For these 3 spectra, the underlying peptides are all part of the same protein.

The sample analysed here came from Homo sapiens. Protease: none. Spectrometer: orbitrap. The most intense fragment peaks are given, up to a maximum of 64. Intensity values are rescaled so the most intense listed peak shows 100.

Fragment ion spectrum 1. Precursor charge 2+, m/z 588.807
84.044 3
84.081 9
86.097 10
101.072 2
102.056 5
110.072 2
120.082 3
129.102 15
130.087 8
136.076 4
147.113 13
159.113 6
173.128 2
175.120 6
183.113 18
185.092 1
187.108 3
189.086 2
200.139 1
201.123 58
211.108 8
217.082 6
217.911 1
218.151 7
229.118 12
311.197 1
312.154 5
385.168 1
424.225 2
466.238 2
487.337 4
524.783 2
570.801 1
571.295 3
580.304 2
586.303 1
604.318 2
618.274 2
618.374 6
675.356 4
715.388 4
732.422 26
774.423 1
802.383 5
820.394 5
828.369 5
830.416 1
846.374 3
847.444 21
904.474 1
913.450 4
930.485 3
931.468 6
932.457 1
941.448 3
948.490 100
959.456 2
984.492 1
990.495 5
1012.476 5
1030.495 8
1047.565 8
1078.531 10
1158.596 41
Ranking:
1) EVTDNMRIAK [0.99]
What each peak is: y(1) at 147.113, y(2) at 218.151, y(4) at 487.337, y(5) at 618.374, y(6) at 732.422, y(7) at 847.444, y(7) 2+ at 424.225, y(8) at 948.490, y(9) at 1047.565, b(2) at 229.118, b(7) at 846.374, b(8) at 959.456, b(9) at 1030.495, y(1)-H2O at 129.102, y(1)-NH3 at 130.087, y(2)-H2O at 200.139, y(6)-NH3 at 715.388, y(7)-NH3 at 830.416, y(8)-H2O at 930.485, y(8)-NH3 at 931.468, y(8)-NH3 2+ at 466.238, b(2)-H2O at 211.108, b(3)-H2O at 312.154, b(7)-H2O at 828.369, b(8)-H2O at 941.448, b(9)-H2O at 1012.476, a(1) at 102.056, a(2) at 201.123, int. TD-CO at 189.086, int. TD at 217.082, imm(E-H2O) at 84.044, imm(K-NH3) at 84.081, imm(L/I) at 86.097

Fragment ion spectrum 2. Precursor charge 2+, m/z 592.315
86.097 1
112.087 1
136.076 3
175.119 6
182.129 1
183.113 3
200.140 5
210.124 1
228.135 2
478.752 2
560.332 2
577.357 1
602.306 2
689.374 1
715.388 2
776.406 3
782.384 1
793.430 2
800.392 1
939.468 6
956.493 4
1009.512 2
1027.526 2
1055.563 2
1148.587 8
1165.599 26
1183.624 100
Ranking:
1) QVYSEFVRR [0.99]
What each peak is: y(1) at 175.119, y(4) at 577.357, y(6) at 793.430, y(7) at 956.493, y(7) 2+ at 478.752, y(8) at 1055.563, b(2) at 228.135, b(8) at 1009.512, y(4)-NH3 at 560.332, y(5)-NH3 at 689.374, y(6)-NH3 at 776.406, y(7)-NH3 at 939.468, b(2)-H2O at 210.124, a(2) at 200.140, precursor at 1183.624, imm(R-NH3) at 112.087, imm(Y) at 136.076

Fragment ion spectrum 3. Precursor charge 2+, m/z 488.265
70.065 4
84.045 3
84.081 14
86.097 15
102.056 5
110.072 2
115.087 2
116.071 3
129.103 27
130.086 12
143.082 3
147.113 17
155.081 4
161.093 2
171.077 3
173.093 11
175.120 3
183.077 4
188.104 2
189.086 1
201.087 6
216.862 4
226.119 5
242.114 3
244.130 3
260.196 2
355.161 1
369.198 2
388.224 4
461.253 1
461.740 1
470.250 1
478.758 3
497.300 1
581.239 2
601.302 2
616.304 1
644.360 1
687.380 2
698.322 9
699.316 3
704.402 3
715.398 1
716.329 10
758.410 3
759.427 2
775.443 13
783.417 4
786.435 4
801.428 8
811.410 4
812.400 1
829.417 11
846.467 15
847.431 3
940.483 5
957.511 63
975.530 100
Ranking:
1) EAASRSNLK [0.99]
What each peak is: y(1) at 147.113, y(2) at 260.196, y(6) at 704.402, y(7) at 775.443, y(7) 2+ at 388.224, y(8) at 846.467, b(2) at 201.087, b(7) at 716.329, b(8) at 829.417, y(1)-H2O at 129.103, y(1)-NH3 at 130.086, y(6)-NH3 at 687.380, y(7)-NH3 at 758.410, b(2)-H2O at 183.077, b(7)-H2O at 698.322, b(7)-NH3 at 699.316, b(8)-H2O at 811.410, b(8)-NH3 at 812.400, a(1) at 102.056, a(2) at 173.093, a(3) at 244.130, imm(E-H2O) at 84.045, imm(K-NH3) at 84.081, imm(L/I) at 86.097

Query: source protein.
Retinaldehyde dehydrogenase 3 (ALDH1A3, P47895).

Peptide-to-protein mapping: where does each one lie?
EAASRSNLK (267-275), QVYSEFVRR (325-333), EVTDNMRIAK (400-409).

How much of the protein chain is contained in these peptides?
In residues: 28 of 512, or 5%.